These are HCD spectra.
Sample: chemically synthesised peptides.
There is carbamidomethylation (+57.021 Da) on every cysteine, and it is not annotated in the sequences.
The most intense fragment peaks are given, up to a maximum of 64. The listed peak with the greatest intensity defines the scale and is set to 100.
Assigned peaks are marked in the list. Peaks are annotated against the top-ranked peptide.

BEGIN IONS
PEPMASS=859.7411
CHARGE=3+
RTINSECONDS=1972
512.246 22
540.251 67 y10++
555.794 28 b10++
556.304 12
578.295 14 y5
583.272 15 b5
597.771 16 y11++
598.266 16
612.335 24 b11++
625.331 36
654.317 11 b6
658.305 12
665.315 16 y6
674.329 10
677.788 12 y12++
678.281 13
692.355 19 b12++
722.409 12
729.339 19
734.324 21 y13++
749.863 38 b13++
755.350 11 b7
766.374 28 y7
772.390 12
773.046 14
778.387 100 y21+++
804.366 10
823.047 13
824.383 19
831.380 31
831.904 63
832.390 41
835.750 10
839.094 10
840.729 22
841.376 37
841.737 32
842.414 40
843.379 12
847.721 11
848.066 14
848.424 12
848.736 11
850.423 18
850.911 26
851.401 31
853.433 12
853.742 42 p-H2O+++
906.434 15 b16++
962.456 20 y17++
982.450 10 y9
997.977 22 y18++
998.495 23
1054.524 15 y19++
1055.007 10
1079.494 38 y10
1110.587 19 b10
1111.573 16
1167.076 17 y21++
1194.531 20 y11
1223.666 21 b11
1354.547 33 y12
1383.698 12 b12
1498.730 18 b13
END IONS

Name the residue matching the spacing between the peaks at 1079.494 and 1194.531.
The residue mass of aspartate (D) is 115.027, which matches the gap of 115.037.

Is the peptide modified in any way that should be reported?
No modification to report.

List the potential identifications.
DEPQLATKNIICDPSETSSTTNR - 99%